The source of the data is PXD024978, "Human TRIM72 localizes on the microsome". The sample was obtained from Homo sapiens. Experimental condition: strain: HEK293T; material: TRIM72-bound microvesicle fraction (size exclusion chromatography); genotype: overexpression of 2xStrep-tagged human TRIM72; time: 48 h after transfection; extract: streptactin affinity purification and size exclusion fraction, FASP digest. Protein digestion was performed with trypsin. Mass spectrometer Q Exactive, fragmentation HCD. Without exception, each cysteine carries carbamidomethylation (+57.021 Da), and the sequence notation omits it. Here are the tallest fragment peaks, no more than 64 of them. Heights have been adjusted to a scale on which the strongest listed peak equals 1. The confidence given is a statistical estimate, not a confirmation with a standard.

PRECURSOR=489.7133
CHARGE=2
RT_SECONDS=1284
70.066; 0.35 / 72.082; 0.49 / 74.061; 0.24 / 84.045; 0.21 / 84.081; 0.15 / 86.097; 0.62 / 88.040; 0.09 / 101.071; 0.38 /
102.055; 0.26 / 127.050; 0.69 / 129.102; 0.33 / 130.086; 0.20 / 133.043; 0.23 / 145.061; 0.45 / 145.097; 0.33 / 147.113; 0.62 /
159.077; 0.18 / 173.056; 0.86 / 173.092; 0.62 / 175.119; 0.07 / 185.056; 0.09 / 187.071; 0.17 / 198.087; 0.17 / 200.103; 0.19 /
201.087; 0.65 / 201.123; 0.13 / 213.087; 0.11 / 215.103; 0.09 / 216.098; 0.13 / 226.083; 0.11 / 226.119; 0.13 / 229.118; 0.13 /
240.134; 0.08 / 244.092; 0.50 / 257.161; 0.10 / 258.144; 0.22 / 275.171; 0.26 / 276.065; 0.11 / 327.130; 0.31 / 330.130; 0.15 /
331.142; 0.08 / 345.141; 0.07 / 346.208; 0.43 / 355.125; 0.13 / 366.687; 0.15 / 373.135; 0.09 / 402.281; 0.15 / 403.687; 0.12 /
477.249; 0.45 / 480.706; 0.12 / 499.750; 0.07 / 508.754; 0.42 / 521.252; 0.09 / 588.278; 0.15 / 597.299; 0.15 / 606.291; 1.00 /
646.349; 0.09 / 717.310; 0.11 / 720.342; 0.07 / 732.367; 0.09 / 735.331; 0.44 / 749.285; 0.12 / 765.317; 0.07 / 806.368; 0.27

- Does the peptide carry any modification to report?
  The answer is no.

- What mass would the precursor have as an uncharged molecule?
  The neutral mass is 977.412 Da, from (m/z − 1.00728) × 2.

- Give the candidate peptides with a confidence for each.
  GDAEEMAQK
Est. probability: 0.99

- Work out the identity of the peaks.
  imm. E-H2O 84.05
imm. K-NH3 84.08
imm. D 88.04
imm. Q 101.07
imm. E 102.06
y1-H2O 129.10
y1-NH3 130.09
a2 145.06
y1 147.11
internal-DA-CO 159.08
b2 173.06
internal-AE-CO 173.09
internal-DA 187.07
internal-AQ 200.10
internal-AE 201.09
a3 216.10
b3-H2O 226.08
b3 244.09
y2-H2O 257.16
y2-NH3 258.14
y2 275.17
internal-AEE 330.13
internal-MAQ 331.14
a4 345.14
y3 346.21
b4-H2O 355.13
b4 373.14
y7++ 403.69
y4 477.25
precursor-H2O++ 480.71
y5-H2O 588.28
y5 606.29
y6 735.33
y7 806.37